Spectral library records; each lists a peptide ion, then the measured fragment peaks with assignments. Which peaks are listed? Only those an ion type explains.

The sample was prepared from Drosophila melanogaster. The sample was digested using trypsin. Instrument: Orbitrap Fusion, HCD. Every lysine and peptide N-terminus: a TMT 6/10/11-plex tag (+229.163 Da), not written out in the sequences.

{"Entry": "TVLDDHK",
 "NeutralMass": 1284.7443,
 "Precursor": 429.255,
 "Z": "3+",
 "m_z": [201.123, 225.098, 229.118, 230.170, 253.093, 257.171, 303.223, 305.679, 306.171, 314.684, 331.218, 358.265, 359.249, 363.192, 368.120, 372.198, 376.276, 402.291, 412.276, 419.734, 423.252, 455.745, 478.274, 495.324, 513.335, 515.376, 543.370, 610.351, 628.362, 640.387, 658.398, 725.379, 743.389, 755.414, 773.425, 838.462, 856.473],
 "i": [2, 8, 2, 76, 11, 33, 9, 6, 1, 8, 38, 2, 3, 2, 2, 3, 100, 13, 5, 1, 2, 2, 1, 1, 22, 3, 15, 1, 5, 1, 34, 3, 7, 3, 35, 1, 2],
 "ann": ["internal LD-CO", "internal DH-CO", "internal LD", "tag ion", "internal DH", "y2(2+)", "a1", "y3-H2O(2+)", "y3-NH3(2+)", "y3(2+)", "b1", "y1-H2O", "y1-NH3", "y4-H2O(2+)", "internal DDH", "y4(2+)", "y1", "a2", "b2-H2O", "y5-H2O(2+)", "precursor-H2O(3+)", "b6(2+)", "y6(2+)", "y2-H2O", "y2", "a3", "b3", "y3-H2O", "y3", "b4-H2O", "b4", "y4-H2O", "y4", "b5-H2O", "b5", "y5-H2O", "y5"]}
Confidence: 99%

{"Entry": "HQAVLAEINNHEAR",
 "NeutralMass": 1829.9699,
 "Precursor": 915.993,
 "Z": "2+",
 "m_z": [158.092, 175.119, 224.114, 230.170, 239.114, 246.156, 249.098, 252.109, 267.109, 299.171, 314.171, 339.234, 366.152, 367.229, 375.198, 381.151, 467.292, 489.782, 495.195, 495.231, 495.287, 512.257, 538.330, 566.325, 609.274, 626.300, 637.398, 665.393, 723.317, 728.897, 740.343, 750.482, 778.477, 784.906, 793.424, 836.401, 849.515, 853.427, 906.988, 907.481, 950.562, 965.443, 978.557, 982.470, 1036.482, 1053.507, 1091.641, 1149.565, 1166.591, 1205.686, 1248.634, 1265.659, 1319.660, 1336.696, 1446.745, 1447.731, 1464.755],
 "i": [3, 15, 2, 100, 2, 23, 2, 4, 6, 3, 3, 32, 3, 61, 5, 4, 10, 7, 4, 6, 51, 13, 9, 45, 10, 7, 12, 39, 9, 3, 8, 3, 22, 2, 3, 4, 15, 23, 2, 10, 2, 2, 21, 10, 4, 24, 6, 4, 28, 4, 3, 18, 2, 30, 4, 11, 25],
 "ann": ["y1-NH3", "y1", "internal NH-CO", "tag ion", "internal HE-CO", "y2", "internal HE-H2O", "internal NH", "internal HE", "internal QAV", "internal LAE", "a1", "internal NNH", "b1", "y3", "internal NHE", "a2", "b7(2+)", "internal NNHE", "y4-NH3", "b2", "y4", "a3", "b3", "y5-NH3", "y5", "a4", "b4", "y6-NH3", "b11(2+)", "y6", "a5", "b5", "b12-NH3(2+)", "b12(2+)", "y7-NH3", "b6", "y7", "precursor-H2O(2+)", "precursor-NH3(2+)", "a7", "y8-NH3", "b7", "y8", "y9-NH3", "y9", "b8", "y10-NH3", "y10", "b9", "y11-NH3", "y11", "y12-NH3", "y12", "y13-H2O", "y13-NH3", "y13"]}
Confidence: 99%

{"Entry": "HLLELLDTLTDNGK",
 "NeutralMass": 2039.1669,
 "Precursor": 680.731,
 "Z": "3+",
 "m_z": [187.144, 189.087, 197.128, 199.071, 199.181, 201.123, 215.139, 217.082, 227.175, 229.118, 230.170, 240.660, 243.134, 297.202, 312.155, 316.187, 330.166, 338.207, 339.234, 342.202, 356.218, 361.723, 367.229, 376.275, 409.260, 418.265, 433.297, 452.318, 474.807, 480.273, 480.313, 523.316, 530.313, 532.321, 547.340, 565.402, 573.839, 582.845, 593.397, 644.359, 645.340, 662.367, 694.445, 722.440, 745.405, 746.387, 763.415, 807.529, 817.513, 835.524, 858.488, 859.469, 876.499, 920.615, 948.608, 959.538, 960.520, 977.546, 1063.635, 1074.561, 1075.548, 1092.573, 1146.671, 1164.682],
 "i": [7, 4, 3, 3, 3, 1, 7, 15, 3, 4, 29, 4, 5, 9, 10, 1, 5, 1, 3, 3, 3, 67, 28, 18, 4, 43, 36, 3, 4, 1, 41, 2, 8, 16, 49, 2, 7, 4, 29, 2, 8, 42, 7, 100, 6, 10, 68, 6, 1, 63, 3, 2, 10, 3, 16, 2, 2, 5, 20, 3, 2, 6, 11, 5],
 "ann": ["internal TL-CO", "internal DT-CO", "internal TL-H2O", "internal DT-H2O", "internal LL-CO", "internal LD-CO", "internal TL", "internal DT", "internal LL", "internal LD", "tag ion", "b2(2+)", "internal LE", "b3(2+)", "internal LDT-H2O", "internal TLT", "internal LDT", "internal LLE-H2O", "a1", "internal LLD", "internal LLE", "b4(2+)", "b1", "y1", "b5-H2O(2+)", "b5(2+)", "y2", "a2", "b6(2+)", "y7-H2O(2+)", "b2", "b7-H2O(2+)", "y3-NH3", "b7(2+)", "y3", "a3", "b8-H2O(2+)", "b8(2+)", "b3", "y4-H2O", "y4-NH3", "y4", "a4", "b4", "y5-H2O", "y5-NH3", "y5", "a5", "b5-H2O", "b5", "y6-H2O", "y6-NH3", "y6", "a6", "b6", "y7-H2O", "y7-NH3", "y7", "b7", "y8-H2O", "y8-NH3", "y8", "b8-H2O", "b8"]}
Confidence: 99%